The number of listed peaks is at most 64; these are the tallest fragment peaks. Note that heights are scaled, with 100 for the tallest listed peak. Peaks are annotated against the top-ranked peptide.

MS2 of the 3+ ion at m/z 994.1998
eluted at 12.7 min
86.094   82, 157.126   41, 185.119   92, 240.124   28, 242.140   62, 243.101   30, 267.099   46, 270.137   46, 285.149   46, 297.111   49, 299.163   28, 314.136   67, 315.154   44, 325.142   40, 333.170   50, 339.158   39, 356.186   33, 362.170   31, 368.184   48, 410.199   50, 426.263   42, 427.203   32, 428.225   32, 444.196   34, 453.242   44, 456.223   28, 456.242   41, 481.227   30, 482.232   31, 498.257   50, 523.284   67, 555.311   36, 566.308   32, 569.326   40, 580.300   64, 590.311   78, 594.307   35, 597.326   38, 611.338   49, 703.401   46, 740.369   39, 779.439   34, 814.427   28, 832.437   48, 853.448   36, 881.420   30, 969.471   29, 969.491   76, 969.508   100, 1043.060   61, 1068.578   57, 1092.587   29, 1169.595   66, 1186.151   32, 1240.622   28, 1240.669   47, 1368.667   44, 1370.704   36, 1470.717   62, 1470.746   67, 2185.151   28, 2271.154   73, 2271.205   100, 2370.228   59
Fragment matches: 590.311: y4+, 703.401: y5+ +I, 832.437: y6+ +E, 969.508: y7+ +H, 1068.578: y8+ +V, 1169.595: y9+ +T, 1240.669: y10+ +A, 1470.746: y12+ +TE, 1043.060: y18++, 1092.587: y19++ +V, 2271.205: y20+ +S, 426.263: b4+, 814.427: y6-H2O+, 523.284: b5-NH3+, 779.439: b8-H2O+, 86.094: Imm-L/I
Possible identities:
1. IALQNAVSVSSLLLTTEATVHEIKEE(+57.02)K	very low
2. IALQNAVSVSSLLLTTEATVHEIK(+57.02)EEK	very low
3. IALQNAVSVSSLLLTTEATVHEIKE(+57.02)EK	very low

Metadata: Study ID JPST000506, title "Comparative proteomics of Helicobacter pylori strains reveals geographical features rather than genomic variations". Recorded for this sample: organism: Helicobacter pylori. Digestion of the proteins employed trypsin.